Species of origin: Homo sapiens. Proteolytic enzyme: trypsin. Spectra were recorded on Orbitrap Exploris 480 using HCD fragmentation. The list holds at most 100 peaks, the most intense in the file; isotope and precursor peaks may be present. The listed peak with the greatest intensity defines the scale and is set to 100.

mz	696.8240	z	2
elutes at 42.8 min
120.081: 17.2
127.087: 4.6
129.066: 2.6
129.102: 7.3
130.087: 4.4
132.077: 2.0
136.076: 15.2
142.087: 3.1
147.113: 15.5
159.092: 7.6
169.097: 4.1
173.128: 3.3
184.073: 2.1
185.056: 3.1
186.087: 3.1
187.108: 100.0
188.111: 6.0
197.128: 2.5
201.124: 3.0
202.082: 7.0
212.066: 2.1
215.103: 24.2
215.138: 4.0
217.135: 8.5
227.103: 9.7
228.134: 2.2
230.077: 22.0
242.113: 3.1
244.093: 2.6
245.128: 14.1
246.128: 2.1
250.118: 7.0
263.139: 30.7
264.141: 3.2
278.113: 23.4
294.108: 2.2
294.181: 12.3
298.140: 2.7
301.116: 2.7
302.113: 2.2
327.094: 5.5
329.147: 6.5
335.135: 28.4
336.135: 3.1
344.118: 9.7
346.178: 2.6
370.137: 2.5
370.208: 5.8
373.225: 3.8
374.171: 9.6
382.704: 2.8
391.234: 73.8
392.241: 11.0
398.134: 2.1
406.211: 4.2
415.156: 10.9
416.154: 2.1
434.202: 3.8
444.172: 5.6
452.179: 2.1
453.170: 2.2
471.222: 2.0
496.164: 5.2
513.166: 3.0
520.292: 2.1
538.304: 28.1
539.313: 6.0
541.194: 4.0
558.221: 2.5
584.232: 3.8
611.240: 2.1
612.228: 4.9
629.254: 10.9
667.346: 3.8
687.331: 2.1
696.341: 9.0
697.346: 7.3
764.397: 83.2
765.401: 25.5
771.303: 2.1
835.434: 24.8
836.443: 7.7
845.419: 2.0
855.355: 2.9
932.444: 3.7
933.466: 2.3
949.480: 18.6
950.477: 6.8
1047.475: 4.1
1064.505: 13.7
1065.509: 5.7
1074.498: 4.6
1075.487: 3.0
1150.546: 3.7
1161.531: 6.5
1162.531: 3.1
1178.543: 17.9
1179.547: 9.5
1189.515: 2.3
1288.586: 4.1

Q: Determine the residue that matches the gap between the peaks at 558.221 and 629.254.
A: Subtraction gives 71.033, which matches the residue mass of alanine (A) (71.037).

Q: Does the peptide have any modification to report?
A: No.

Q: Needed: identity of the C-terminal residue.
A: Lysine, symbol K.

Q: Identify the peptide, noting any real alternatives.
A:
#1 DVNDNAPEFPFK (0.99)

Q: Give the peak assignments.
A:
120.081 → immonium F
129.102 → y1-H2O
130.087 → y1-NH3
147.113 → y1
169.097 → AP internal
186.087 → NA internal
187.108 → a2
188.111 → a2 isotope
202.082 → ND-CO internal
215.103 → b2
217.135 → FP-CO internal
227.103 → PE internal
230.077 → ND internal
245.128 → FP internal
294.181 → y2
298.140 → APE internal
301.116 → DNA internal
329.147 → b3
344.118 → NDN internal
373.225 → y3-H2O
374.171 → PEF internal
382.704 → y6++
391.234 → y3
392.241 → y3 isotope
415.156 → NDNA internal
444.172 → b4
471.222 → PEFP internal
520.292 → y4-H2O
538.304 → y4
541.194 → b5-NH3
558.221 → b5
611.240 → b6-H2O
612.228 → b6-NH3
629.254 → b6
667.346 → y5
764.397 → y6
765.401 → y6 isotope
835.434 → y7
836.443 → y7 isotope
855.355 → b8
932.444 → y8-NH3
949.480 → y8
950.477 → y8 isotope
1047.475 → y9-NH3
1064.505 → y9
1065.509 → y9 isotope
1161.531 → y10-NH3
1162.531 → y10-NH3 isotope
1178.543 → y10
1179.547 → y10 isotope

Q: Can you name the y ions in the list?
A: y1, y2, y3, y4, y5, y6, y7, y8, y9 and y10.